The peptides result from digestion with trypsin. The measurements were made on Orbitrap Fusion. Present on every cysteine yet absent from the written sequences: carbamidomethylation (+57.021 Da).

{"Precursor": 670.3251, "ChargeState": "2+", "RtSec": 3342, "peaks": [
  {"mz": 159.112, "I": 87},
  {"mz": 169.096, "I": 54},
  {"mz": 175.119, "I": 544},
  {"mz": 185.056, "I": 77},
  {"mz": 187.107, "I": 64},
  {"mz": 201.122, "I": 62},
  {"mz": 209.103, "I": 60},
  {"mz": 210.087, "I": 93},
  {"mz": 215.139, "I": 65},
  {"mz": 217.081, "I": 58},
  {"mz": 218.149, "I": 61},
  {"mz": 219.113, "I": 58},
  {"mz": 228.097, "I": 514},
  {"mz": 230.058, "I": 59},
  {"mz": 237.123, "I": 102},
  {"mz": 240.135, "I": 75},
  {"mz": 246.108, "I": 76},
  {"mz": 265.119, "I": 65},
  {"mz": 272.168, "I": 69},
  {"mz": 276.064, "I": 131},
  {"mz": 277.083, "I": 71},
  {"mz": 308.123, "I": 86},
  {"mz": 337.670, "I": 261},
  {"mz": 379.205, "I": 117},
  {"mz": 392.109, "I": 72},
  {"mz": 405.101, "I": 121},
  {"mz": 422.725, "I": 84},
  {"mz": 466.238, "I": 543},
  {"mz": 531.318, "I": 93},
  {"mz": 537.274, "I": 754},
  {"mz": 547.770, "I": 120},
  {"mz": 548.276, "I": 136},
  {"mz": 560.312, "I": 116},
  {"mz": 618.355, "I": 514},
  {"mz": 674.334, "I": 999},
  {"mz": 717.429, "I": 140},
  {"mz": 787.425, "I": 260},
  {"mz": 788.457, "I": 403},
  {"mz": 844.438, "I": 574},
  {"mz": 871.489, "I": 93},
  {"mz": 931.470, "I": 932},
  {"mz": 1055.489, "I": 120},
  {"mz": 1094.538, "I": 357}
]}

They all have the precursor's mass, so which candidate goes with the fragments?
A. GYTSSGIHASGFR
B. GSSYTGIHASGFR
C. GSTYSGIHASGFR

Answer C: GSTYSGIHASGFR. The matched b and y ions number 10 for A, 9 for B and 13 for C.

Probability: 99%
Assignments: {"y6+": 674.334, "y9+": 931.470, "y5+": 537.274, "y8+": 844.438, "y1+": 175.119, "y4+": 466.238, "b3-H2O+": 228.097, "y10+": 1094.538, "y6++": 337.670, "y7+": 787.425, "y10++ iso1": 548.276, "y10++": 547.770, "y3+": 379.205, "internal TY-CO": 237.123, "internal YSG": 308.123, "y8++": 422.725, "b3+": 246.108, "internal TY": 265.119, "internal HA": 209.103}